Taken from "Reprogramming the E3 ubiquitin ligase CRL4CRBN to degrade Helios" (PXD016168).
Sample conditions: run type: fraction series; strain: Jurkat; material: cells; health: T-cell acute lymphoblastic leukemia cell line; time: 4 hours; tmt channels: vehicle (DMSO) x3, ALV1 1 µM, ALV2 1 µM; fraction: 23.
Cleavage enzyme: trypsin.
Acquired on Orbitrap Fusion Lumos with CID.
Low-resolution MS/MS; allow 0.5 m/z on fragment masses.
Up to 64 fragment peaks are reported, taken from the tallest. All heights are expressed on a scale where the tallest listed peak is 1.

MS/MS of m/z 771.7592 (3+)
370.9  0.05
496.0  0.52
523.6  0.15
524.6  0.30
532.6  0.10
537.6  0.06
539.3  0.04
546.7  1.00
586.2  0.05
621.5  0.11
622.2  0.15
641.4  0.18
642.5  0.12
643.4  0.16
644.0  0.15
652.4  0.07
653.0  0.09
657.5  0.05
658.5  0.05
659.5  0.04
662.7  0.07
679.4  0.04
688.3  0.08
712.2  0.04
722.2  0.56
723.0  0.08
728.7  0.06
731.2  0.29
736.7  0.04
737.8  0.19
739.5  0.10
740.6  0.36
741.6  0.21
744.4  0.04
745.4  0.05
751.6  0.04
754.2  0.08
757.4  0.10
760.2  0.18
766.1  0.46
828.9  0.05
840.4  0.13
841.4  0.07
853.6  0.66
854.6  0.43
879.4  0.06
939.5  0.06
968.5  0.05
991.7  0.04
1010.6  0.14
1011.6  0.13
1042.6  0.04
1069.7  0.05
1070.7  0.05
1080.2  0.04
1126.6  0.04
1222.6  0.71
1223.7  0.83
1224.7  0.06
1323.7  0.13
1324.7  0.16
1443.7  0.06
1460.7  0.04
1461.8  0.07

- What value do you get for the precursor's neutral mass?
  2312.256 Da, calculated as (m/z − 1.00728) × 3.

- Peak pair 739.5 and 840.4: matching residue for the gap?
  The gap is 100.9, which matches threonine (T), residue mass 101.0.

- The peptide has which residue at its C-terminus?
  Arginine (R).

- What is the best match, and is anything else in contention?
  1) [+229.1629]-ALLNVIHTPDAVTSLC[+57.0215]FGR - 99%

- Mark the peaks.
  496.0: b7(2+) | 539.3: y4 | 546.7: b8(2+) | 641.4: b4 | 643.4: b10-H2O(2+) | 731.2: y13(2+) | 737.8: b12(2+) | 739.5: y6 | 740.6: b5 | 741.6: b5 iso1 | 766.1: p-H2O(3+) | 840.4: y7 | 841.4: y7 iso1 | 853.6: b6 | 854.6: b6 iso1 | 939.5: y8 | 1010.6: y9 | 1222.6: y11 | 1323.7: y12 | 1443.7: y13-NH3 | 1460.7: y13

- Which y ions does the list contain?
  y4, y6, y7, y8, y9, y11, y12 and y13.

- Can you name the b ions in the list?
  b4, b5, b6, b7, b8 and b12.